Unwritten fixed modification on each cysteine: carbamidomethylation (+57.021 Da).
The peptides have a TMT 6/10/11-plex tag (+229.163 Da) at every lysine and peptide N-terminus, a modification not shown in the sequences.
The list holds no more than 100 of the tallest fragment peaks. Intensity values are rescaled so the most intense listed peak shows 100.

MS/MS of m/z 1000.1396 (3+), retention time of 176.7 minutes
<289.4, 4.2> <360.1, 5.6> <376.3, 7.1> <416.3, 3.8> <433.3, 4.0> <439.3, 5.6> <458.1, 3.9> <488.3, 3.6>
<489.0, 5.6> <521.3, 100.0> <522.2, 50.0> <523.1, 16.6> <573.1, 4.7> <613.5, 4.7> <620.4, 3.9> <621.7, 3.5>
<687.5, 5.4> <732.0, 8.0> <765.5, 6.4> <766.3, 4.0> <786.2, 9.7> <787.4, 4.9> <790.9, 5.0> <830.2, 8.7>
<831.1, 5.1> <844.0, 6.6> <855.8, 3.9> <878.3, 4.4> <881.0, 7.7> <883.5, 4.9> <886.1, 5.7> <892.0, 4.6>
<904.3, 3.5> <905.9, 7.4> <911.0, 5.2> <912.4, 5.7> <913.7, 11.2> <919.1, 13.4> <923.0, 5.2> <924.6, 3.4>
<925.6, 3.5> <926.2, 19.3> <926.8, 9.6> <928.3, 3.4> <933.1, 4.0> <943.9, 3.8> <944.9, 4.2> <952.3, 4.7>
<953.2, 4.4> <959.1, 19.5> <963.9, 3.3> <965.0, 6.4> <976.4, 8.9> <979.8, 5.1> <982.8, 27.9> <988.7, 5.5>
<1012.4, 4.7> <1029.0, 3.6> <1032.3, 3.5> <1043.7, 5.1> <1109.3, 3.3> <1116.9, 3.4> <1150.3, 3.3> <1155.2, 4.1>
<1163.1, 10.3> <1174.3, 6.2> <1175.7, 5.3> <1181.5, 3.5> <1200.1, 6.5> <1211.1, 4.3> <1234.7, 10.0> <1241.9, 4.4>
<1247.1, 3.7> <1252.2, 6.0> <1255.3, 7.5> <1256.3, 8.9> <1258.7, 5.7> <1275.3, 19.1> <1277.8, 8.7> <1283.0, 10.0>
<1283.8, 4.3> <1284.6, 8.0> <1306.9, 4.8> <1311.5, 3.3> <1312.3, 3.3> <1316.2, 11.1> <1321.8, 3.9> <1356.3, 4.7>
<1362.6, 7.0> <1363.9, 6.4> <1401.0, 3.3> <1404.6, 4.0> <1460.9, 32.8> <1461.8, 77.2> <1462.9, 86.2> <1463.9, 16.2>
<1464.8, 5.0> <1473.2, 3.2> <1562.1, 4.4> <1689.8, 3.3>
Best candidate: DVDQLIEDTSSMNMLTGLMDAEANR, 0.45
Observed mass: 2997.397 Da
Fragment ions: 360.1 y3; 687.5 b4; 913.7 b6; 919.1 y8; 976.4 y9; 1258.7 b9; 1277.8 y23(2+)

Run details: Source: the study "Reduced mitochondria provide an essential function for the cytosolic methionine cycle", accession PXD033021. Origin (species): Paratrimastix pyriformis. Sample conditions: material: cells; tmt channels: differential centrifugation subcellular fractions (LOPIT). Digestion enzyme: trypsin. Setup: Orbitrap Fusion, CID. Fragment masses are of low resolution, good to about 0.5 m/z.